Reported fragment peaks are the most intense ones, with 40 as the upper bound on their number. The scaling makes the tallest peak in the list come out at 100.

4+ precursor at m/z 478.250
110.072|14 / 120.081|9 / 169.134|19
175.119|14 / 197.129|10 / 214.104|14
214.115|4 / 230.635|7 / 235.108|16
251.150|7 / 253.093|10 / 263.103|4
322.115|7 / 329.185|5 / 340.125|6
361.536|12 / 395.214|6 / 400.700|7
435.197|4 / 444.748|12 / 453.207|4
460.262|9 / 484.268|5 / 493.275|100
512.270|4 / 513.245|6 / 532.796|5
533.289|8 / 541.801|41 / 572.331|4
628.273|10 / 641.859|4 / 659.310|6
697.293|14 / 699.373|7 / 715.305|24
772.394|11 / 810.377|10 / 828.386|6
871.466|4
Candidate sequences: {"DFIHDSLPPVLTDRER": "99%"}
Modifications: none; Elemental formula: C84H132N24O27; Theoretical neutral mass: 1908.9694 Da; Bond coverage: 11 of 15; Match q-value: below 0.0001; Protein match: Ribosomal oxygenase 1 (RIOX1, Q9H6W3); Observed mass: 1908.971 Da
What each peak is: y1 at 175.119, y3 at 460.262, y3++ at 230.635, y6++ at 395.214, y7++ at 444.748, y8++ at 493.275, y8+++ at 329.185, y9++ at 541.801, y9+++ at 361.536, y11++ at 641.859, y12++ at 699.373, y13+++ at 512.270, b2 at 263.103, b4 at 513.245, b5 at 628.273, b6 at 715.305, b7 at 828.386, y5-NH3 at 659.310, y6-NH3 at 772.394, y7-NH3 at 871.466, y8-H2O++ at 484.268, y9-H2O++ at 532.796, y9-NH3++ at 533.289, b6-H2O at 697.293, b7-H2O at 810.377, a2 at 235.108, int PV-CO at 169.134, int PV at 197.129, int IH at 251.150, int HD at 253.093, int HDS-H2O at 322.115, int HDS at 340.125, int IHDS at 453.207, immonium H at 110.072, immonium F at 120.081

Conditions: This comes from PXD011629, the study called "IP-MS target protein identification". Monoclonal antibodies were used to immunoprecipitate their target proteins from cell culture extracts, maize or zebrafish tissue lysates. The specific bands, identified by comparison with a negative antibody control on SDS-PAGE and Western blot, were excised and analysed by LC-MS/MS to identify the antigen. Cleavage enzyme: trypsin. Fragment ions were generated by HCD.